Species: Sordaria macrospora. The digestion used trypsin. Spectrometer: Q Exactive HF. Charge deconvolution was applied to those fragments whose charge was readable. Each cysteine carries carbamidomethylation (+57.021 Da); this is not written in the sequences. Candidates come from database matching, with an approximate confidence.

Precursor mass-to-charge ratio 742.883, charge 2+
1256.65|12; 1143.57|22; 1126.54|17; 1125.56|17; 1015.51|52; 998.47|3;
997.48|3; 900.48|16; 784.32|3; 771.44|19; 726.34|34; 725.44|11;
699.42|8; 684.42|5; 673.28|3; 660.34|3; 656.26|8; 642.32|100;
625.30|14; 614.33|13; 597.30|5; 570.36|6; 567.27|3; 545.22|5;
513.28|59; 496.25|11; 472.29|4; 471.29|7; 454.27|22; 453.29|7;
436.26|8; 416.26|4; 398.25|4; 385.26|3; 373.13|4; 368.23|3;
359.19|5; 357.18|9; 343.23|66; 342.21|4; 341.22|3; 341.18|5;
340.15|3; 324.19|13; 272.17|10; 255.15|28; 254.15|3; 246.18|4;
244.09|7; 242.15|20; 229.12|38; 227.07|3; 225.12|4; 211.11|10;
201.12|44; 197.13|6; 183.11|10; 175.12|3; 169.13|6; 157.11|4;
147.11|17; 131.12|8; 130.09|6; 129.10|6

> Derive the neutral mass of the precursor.
Neutral mass: 1483.751 Da; formula: (m/z − 1.00728) × 2.

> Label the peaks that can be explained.
y(1) +K = 147.11; y(2) +V = 246.18; y(3) +P = 343.23; y(4) +Q = 471.29; y(5) +V = 570.36; y(7) +SN = 771.44; y(8) +E = 900.48; y(9) +D = 1015.51; y(10) +Q = 1143.57; y(11) +L = 1256.65; b(2) +EV = 229.12; b(3) +L = 342.21; y(1)-H2O = 129.10; y(1)-NH3 = 130.09; y(4)-H2O = 453.29; y(4)-NH3 = 454.27; y(9)-NH3 = 998.47; y(10)-H2O = 1125.56; y(10)-NH3 = 1126.54; b(2)-H2O = 211.11; b(3)-H2O = 324.19; b(5)-H2O = 567.27; a(2) = 201.12; internal PV-CO = 169.13; internal PV = 197.13; internal LQ = 242.15; internal QD = 244.09; internal VLQ = 341.22; internal LQD = 357.18; internal QDE = 373.13

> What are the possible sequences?
EVLQDESNVQPVK
Estimated probability: 99%

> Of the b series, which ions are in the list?
b2 and b3.

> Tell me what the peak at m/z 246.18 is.
The peak at m/z 246.18 is the ion y(2), which here means the last 2 residues (VK), charge 1+.